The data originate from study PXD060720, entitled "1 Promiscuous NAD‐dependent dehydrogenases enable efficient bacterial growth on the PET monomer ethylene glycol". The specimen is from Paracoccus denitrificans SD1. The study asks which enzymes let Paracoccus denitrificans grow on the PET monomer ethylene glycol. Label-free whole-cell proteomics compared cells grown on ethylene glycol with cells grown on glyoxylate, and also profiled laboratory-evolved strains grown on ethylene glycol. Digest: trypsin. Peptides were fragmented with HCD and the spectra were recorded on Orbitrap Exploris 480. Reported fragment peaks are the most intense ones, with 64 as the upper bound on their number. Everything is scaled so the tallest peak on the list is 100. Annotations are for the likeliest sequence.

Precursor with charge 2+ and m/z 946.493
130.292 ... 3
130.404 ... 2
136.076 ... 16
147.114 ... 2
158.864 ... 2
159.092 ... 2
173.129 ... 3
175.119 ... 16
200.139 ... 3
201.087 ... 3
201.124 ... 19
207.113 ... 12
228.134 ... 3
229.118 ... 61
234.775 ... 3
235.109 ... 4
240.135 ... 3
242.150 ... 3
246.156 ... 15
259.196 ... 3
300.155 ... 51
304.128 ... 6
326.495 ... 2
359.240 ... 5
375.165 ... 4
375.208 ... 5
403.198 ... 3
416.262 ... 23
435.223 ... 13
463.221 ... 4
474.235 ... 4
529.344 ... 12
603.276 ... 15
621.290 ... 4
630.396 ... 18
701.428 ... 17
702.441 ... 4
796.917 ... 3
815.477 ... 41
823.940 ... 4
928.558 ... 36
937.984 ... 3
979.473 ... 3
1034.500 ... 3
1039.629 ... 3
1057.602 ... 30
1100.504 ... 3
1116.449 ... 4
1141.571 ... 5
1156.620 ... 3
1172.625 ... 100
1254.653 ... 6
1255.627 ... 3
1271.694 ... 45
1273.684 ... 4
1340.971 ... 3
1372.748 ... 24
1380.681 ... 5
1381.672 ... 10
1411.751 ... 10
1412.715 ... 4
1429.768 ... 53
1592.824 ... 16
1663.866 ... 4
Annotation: 175.12 y1 +R; 246.16 y2 +A; 359.24 y3 +L; 416.26 y4 +G; 529.34 y5 +L; 630.40 y6 +T; 701.43 y7 +A; 815.48 y8 +N; 928.56 y9 +L; 1057.60 y10 +E; 1172.63 y11 +D; 1271.69 y12 +V; 1372.75 y13 +T; 1429.77 y14 +G; 1592.82 y15 +Y; 796.92 y15²⁺; 1663.87 y16 +A; 229.12 b2 +VE; 300.16 b3 +A; 463.22 b4 +Y; 621.29 b6 +GT; 1411.75 y14-H2O; 603.28 b6-H2O; 201.12 a2; 435.22 a4; 937.98 prec-NH3²⁺; 200.14 internal LN-CO; 201.09 internal EA; 207.11 internal AY-CO; 228.13 internal LN; 235.11 internal AY; 242.15 internal GLA; 136.08 Y immonium
Sequence: VEAYGTVDELNATLGLAR
Chance of being right: 0.99
Other candidates: n/a
Mods: none | Formula: C82H134N22O29 | Cleavages seen: 16 of 17 | Organism: Paracoccus denitrificans | Order taken from the database: V1-E2